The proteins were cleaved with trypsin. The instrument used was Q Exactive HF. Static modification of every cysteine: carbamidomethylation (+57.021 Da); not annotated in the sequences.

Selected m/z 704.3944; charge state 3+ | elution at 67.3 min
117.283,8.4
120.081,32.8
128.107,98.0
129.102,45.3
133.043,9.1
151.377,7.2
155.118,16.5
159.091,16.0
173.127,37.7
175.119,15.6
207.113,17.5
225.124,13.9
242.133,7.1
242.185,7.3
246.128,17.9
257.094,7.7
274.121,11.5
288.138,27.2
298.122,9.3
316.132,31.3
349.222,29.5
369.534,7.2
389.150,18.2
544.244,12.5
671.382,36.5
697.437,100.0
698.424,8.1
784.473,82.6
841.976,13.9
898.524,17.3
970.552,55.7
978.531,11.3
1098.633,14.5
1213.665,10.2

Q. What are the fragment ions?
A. a1 at 128.107, immonium C(cam) at 133.043, immonium W at 159.091, y1 at 175.119, internal LK at 242.185, internal CL-CO at 246.128, internal CL at 274.121, a2 at 288.138, b2-H2O at 298.122, b2 at 316.132, y6^2+ at 349.222, internal CLD at 389.150, b4 at 544.244, y11^2+ at 671.382, y6 at 697.437, y7 at 784.473, y14^2+ at 841.976, b7 at 898.524, y8 at 970.552, y16^2+ at 978.531, y9 at 1098.633, y10 at 1213.665

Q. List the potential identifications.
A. [Acetyl]-ICLDILKDKWSPALQIR [very likely]